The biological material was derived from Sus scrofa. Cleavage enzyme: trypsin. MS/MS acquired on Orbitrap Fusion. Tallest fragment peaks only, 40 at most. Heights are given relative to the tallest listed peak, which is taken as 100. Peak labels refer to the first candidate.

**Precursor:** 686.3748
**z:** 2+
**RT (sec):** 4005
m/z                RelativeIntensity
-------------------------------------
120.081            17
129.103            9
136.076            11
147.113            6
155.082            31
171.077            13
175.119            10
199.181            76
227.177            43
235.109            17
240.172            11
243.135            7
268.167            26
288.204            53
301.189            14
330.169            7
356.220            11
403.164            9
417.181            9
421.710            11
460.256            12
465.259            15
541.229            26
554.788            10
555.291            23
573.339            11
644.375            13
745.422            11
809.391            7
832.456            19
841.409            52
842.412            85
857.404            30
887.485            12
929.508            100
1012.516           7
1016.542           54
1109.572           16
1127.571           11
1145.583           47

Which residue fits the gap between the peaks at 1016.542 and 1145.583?
The gap comes to 129.041. The residue that fits is glutamate (E), residue mass 129.043.

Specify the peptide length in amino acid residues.
Peptide length = 13 residues.

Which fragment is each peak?
175.12 y1 +R | 288.20 y2 +I | 460.26 y4 +GD | 573.34 y5 +L | 644.38 y6 +A | 745.42 y7 +T | 832.46 y8 +S | 929.51 y9 +P | 465.26 y9^2 | 1016.54 y10 +S | 1145.58 y11 +E | 227.18 b2 +LL | 356.22 b3 +E | 1127.57 y11-H2O | 199.18 a2 | 243.14 int(LE) | 330.17 int(LES)

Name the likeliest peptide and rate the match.
LLESPSTALGDIR [99%]